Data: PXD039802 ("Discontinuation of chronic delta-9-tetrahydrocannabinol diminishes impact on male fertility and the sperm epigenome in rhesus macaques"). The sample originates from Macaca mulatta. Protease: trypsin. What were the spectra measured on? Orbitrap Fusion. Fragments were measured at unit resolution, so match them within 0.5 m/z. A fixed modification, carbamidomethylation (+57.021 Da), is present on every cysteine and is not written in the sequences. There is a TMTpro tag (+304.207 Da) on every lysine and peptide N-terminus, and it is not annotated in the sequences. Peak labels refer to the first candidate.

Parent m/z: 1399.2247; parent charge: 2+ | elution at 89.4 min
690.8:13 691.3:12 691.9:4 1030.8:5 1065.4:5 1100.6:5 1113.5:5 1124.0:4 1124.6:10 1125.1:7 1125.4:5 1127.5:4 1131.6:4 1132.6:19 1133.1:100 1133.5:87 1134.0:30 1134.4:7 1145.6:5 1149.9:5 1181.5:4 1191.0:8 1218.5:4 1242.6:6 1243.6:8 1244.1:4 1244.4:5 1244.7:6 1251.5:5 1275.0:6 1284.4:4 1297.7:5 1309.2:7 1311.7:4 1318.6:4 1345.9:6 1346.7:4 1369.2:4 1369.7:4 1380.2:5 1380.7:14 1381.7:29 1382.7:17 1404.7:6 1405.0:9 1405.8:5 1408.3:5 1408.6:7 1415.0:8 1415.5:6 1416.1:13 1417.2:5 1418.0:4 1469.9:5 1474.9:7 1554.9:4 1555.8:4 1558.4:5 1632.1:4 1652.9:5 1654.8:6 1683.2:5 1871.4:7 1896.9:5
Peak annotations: y10 1242.6; y14 1652.9; y20(2+) 1133.1; b12 1554.9; b8-NH3 1127.5; b10-NH3 1311.7; b11-NH3 1408.6
Proposed peptide: LDGFPPGRPSPENLNQICLPDR with an M+1 precursor, probability 30% / anything else, probability 70%
Neutral mass: 2796.435 Da (M+1 peak)